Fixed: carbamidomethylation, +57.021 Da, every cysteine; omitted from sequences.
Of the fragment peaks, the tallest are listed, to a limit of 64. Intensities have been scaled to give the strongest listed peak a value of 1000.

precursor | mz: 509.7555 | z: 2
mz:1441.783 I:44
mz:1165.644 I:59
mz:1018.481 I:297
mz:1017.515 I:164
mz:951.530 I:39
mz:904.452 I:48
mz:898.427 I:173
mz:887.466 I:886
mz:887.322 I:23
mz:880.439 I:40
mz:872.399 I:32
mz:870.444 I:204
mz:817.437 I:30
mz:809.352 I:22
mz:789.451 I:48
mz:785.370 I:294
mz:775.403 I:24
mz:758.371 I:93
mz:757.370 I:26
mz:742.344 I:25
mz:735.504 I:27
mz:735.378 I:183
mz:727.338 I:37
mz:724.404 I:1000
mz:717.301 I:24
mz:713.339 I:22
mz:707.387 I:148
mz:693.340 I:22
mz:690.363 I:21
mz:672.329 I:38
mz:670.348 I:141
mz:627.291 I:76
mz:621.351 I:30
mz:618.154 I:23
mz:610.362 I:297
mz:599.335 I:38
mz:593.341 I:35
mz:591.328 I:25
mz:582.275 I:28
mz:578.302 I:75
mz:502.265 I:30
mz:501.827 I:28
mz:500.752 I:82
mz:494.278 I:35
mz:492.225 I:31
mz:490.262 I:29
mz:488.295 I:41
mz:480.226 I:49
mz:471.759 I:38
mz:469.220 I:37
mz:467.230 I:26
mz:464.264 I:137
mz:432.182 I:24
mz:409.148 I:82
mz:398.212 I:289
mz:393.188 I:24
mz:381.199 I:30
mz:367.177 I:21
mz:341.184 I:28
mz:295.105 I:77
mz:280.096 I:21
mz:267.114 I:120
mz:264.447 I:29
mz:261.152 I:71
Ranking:
* MYNVIHNK, confident
Mass error: -9.9 ppm
Matched intensity: 54%
Bond coverage: 6 of 7
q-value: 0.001
Source protein: UDP-galactopyranose mutase (PDIGIT_LOCUS7641, A0A9W4XN45)
Position in protein: 216-223
Organism: Periconia digitata
Precursor neutral mass: 1017.496 Da
Peptide ends: one end was not made by the enzyme
Interpreted peaks:
261.152 → y2
267.114 → a2
295.105 → b2
398.212 → y3
409.148 → b3
490.262 → int(YNVI)
500.752 → prec-H2O 2+
593.341 → y5-NH3
610.362 → y5
707.387 → y6-NH3
724.404 → y6
870.444 → y7-NH3
872.399 → b7
887.466 → y7

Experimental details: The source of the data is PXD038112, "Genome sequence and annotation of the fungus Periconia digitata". The biological source of the sample is Periconia digitata. The sample: strain: Y3 (CNCM I-4278); material: mycelium. Protease for the digest: trypsin. Spectra were acquired on timsTOF Pro.